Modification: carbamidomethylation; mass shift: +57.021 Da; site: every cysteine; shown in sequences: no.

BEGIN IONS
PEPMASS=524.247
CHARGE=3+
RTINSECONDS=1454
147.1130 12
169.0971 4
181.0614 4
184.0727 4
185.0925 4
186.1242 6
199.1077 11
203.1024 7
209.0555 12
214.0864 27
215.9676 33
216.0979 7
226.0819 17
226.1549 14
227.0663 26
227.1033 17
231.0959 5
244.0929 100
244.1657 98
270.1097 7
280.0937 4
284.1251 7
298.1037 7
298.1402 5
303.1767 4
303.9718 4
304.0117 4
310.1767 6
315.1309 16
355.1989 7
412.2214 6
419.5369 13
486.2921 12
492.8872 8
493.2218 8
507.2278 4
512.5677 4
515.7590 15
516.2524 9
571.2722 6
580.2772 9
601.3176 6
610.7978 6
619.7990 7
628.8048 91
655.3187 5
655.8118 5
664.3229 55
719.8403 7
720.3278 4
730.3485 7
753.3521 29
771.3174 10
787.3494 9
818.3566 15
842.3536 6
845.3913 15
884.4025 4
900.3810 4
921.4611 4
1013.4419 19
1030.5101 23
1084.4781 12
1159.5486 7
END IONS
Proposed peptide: DQAPEGKDEDLEPK
Posterior probability: 99%
Modifications: none; Calculated mass: 1569.7158 Da; Taxon: Bos taurus
Assignments: {"y1": 147.1130, "internal AP": 169.0971, "internal GK": 186.1242, "internal PE-CO": 199.1077, "a2": 216.0979, "b2-H2O": 226.0819, "y2-H2O": 226.1549, "b2-NH3": 227.0663, "internal PE": 227.1033, "b2": 244.0929, "y2": 244.1657, "internal PEG": 284.1251, "b3-NH3": 298.1037, "internal APE": 298.1402, "b3": 315.1309, "y3-H2O": 355.1989, "internal PEGK": 412.2214, "y11^3": 419.5369, "y4": 486.2921, "y9^2": 515.7590, "y10-H2O^2": 571.2722, "y10^2": 580.2772, "y5": 601.3176, "y11-H2O^2": 619.7990, "y11^2": 628.8048, "y12-H2O^2": 655.3187, "y12-NH3^2": 655.8118, "y12^2": 664.3229, "y13-NH3^2": 719.8403, "y7": 845.3913, "y9": 1030.5101, "y10": 1159.5486}

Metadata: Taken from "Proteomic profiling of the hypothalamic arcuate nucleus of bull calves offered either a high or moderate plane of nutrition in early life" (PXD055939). The sample was obtained from Bos taurus. Digestion enzyme: trypsin. Measured on Q Exactive HF (HCD).